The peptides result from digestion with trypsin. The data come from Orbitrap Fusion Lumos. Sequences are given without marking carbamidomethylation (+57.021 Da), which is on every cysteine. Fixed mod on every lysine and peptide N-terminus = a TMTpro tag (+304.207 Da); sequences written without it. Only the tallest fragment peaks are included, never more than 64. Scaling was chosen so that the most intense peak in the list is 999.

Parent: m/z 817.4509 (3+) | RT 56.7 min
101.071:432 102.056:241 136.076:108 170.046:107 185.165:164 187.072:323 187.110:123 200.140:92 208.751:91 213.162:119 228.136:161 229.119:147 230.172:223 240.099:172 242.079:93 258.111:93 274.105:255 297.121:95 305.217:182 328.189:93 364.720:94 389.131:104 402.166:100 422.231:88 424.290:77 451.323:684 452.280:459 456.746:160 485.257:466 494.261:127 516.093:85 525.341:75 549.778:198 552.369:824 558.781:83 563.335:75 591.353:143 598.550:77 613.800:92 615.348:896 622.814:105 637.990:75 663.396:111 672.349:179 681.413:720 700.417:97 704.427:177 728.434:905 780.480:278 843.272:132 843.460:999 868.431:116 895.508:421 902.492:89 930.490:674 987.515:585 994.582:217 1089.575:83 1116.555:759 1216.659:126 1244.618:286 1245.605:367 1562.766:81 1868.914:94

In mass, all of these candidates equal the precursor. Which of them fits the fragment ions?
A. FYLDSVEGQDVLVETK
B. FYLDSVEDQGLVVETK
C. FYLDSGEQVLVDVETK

Final answer: C, FYLDSGEQVLVDVETK.

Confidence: firm, 99%
What each peak is: [(101.071, "imm. Q"), (102.056, "imm. E"), (136.076, "imm. Y"), (185.165, "internal VL-CO"), (187.072, "internal GE"), (200.140, "internal QV-CO"), (213.162, "internal VL"), (228.136, "internal QV"), (229.119, "internal LD"), (240.099, "internal EQ-H2O"), (258.111, "internal EQ"), (274.105, "internal SGE"), (305.217, "tag ion"), (328.189, "internal LVD"), (389.131, "internal DSGE"), (402.166, "internal SGEQ"), (424.290, "a1+"), (451.323, "y1+"), (452.280, "b1+"), (552.369, "y2+"), (615.348, "b2+"), (663.396, "y3-H2O+"), (681.413, "y3+"), (728.434, "b3+"), (780.480, "y4+"), (843.460, "b4+"), (895.508, "y5+"), (902.492, "a5+"), (930.490, "b5+"), (987.515, "b6+"), (994.582, "y6+"), (1116.555, "b7+"), (1244.618, "b8+")]